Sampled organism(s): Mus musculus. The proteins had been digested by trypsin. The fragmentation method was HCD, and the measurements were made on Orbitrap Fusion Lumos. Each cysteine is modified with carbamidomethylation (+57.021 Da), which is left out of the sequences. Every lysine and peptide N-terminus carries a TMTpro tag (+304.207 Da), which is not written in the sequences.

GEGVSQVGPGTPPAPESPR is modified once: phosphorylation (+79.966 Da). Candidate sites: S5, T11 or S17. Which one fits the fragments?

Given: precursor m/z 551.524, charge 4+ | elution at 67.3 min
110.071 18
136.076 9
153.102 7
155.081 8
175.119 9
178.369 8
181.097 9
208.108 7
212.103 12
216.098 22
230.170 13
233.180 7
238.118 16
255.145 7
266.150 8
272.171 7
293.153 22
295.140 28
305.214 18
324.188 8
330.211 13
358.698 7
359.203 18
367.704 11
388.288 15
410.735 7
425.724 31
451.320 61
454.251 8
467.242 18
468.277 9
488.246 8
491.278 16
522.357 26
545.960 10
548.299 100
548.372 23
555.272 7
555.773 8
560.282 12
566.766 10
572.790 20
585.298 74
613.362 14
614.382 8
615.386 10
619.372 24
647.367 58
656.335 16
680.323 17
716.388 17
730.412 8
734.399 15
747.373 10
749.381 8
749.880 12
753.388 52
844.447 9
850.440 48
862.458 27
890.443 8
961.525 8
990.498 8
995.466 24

Evidence: b5 at 734.399, b6 at 862.458 and b7 at 961.525. Fits T11. Does not fit S5. Take y5 at 585.298, y7 at 753.388 and y8 at 850.440: this evidence fits T11 and not S17. The modification lies on T11, hence GEGVSQVGPGT[Phospho]PPAPESPR.

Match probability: 0.99
Fragment matches: 548.30 [b3]; 585.30 [y5]; 647.37 [b4]; 753.39 [y7]; 850.44 [y8]; 425.72 [y8++]; 862.46 [b6]; 619.37 [a4]; 216.10 [SQ internal]; 293.15 [y5++]; 572.79 [y12-H3PO4++]; 305.21 [tag ion]; 359.20 [y3]; 467.24 [y9-H3PO4++]; 716.39 [b5-H2O]; 491.28 [b2]; 656.34 [y6]; 734.40 [b5]; 212.10 [GPG internal]; 175.12 [y1]; 844.45 [b6-H2O]; 961.53 [b7]; 155.08 [GP internal]; 266.15 [PPA internal]; 990.50 [y10-H3PO4]; 488.25 [y4]; 272.17 [y2]; 255.15 [y2-NH3]